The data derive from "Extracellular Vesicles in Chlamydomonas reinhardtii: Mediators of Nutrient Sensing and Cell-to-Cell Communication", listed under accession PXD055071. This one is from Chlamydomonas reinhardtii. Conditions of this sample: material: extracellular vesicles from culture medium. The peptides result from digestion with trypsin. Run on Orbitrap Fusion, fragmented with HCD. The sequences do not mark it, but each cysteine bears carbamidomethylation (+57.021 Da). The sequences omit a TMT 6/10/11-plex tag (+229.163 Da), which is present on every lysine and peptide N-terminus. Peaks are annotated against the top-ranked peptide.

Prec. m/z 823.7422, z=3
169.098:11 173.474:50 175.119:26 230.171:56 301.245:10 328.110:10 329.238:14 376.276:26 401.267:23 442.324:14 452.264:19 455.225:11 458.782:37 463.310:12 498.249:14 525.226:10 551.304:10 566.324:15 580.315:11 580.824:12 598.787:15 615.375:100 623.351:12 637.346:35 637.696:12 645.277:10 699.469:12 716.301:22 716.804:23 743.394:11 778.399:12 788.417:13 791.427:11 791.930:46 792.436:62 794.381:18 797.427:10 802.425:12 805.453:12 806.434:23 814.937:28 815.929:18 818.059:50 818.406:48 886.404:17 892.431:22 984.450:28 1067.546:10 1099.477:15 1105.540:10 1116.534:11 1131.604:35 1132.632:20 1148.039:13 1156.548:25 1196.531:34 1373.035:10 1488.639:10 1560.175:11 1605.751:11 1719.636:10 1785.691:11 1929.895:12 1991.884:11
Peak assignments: 175.119 y1 +R; 551.304 y5; 794.381 y7 +NE; 984.450 y8 +W[+3.9949]; 1099.477 y9 +D; 1196.531 y10 +P; 329.238 b1 +V; 401.267 b3²⁺ +KD; 458.782 b4²⁺ +D; 580.315 b6²⁺ +NE; 637.346 b7²⁺ +N; 743.394 b9²⁺ +PD; 1148.039 b16²⁺; 301.245 a1; 818.059 prec-NH3³⁺; 230.171 whole tag
Top hit: VKDDNENPDW[+3.9949]NETFGAR [0.90]
PTMs: oxidation to kynurenine on W10 | Chemical formula: C100[13C]8H163N27[15N]2O37 | Monoisotopic mass: 2468.1974 Da | Precursor error: +3.0 ppm | Matched intensity: 29% | Cleavages seen: 10 of 16 | Organism: Chlamydomonas reinhardtii | Measured neutral mass: 2468.205 Da | Order not shown by the fragments: K2-D3, N5-E6, N11-E12, T13-A16